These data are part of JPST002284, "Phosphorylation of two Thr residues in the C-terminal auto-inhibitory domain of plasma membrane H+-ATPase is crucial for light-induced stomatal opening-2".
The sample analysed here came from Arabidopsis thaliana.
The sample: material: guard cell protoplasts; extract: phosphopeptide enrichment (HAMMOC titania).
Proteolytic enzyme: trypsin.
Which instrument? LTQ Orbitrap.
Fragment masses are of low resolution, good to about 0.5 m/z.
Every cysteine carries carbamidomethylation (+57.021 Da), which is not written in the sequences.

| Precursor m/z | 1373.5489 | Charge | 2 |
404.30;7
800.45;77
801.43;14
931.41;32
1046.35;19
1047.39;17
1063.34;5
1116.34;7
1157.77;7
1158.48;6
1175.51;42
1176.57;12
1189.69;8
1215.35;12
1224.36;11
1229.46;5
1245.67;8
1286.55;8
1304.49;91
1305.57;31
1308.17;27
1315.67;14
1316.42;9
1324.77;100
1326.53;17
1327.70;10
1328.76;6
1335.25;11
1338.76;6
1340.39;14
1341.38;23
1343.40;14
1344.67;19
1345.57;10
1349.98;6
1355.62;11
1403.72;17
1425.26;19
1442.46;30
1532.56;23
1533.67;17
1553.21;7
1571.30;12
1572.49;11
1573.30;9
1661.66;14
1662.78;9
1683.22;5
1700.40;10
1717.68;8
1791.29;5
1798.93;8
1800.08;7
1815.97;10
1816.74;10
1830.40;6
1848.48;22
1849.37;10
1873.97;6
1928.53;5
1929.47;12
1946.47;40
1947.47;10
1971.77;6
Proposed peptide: NSSVEEET[Phospho]EEEVEEDMPWIQEK
How sure: toss-up, 55%
Other candidates: NSS[Phospho]VEEETEEEVEEDMPWIQEK (long shot, 25%); NS[Phospho]SVEEETEEEVEEDMPWIQEK (long shot, 15%)
Measured neutral mass: 2745.083 Da
Peak labels for the first candidate:
404.30;7 <y3>
800.45;77 <y6>
801.43;14 <y6 13C>
931.41;32 <y7>
1046.35;19 <y8>
1047.39;17 <none>
1063.34;5 <none>
1116.34;7 <b10-98>
1157.77;7 <none>
1158.48;6 <y9-17>
1175.51;42 <y9>
1176.57;12 <y9 13C>
1189.69;8 <none>
1215.35;12 <none>
1224.36;11 <none>
1229.46;5 <y19^2>
1245.67;8 <b11-98>
1286.55;8 <y10-18>
1304.49;91 <y10>
1305.57;31 <y10 13C>
1308.17;27 <none>
1315.67;14 <none>
1316.42;9 <none>
1324.77;100 <precursor-98^2>
1326.53;17 <none>
1327.70;10 <none>
1328.76;6 <none>
1335.25;11 <none>
1338.76;6 <none>
1340.39;14 <none>
1341.38;23 <none>
1343.40;14 <b11>
1344.67;19 <b12-98>
1345.57;10 <b12-98 13C>
1349.98;6 <none>
1355.62;11 <none>
1403.72;17 <y11>
1425.26;19 <none>
1442.46;30 <b12>
1532.56;23 <y12>
1533.67;17 <y12 13C>
1553.21;7 <none>
1571.30;12 <b13>
1572.49;11 <b13 13C>
1573.30;9 <none>
1661.66;14 <y13>
1662.78;9 <y13 13C>
1683.22;5 <none>
1700.40;10 <b14>
1717.68;8 <b15-98>
1791.29;5 <none>
1798.93;8 <none>
1800.08;7 <none>
1815.97;10 <none>
1816.74;10 <none>
1830.40;6 <none>
1848.48;22 <b16-98>
1849.37;10 <b16-98 13C>
1873.97;6 <y15-98>
1928.53;5 <b16-18>
1929.47;12 <b16-17>
1946.47;40 <b16>
1947.47;10 <b16 13C>
1971.77;6 <y15>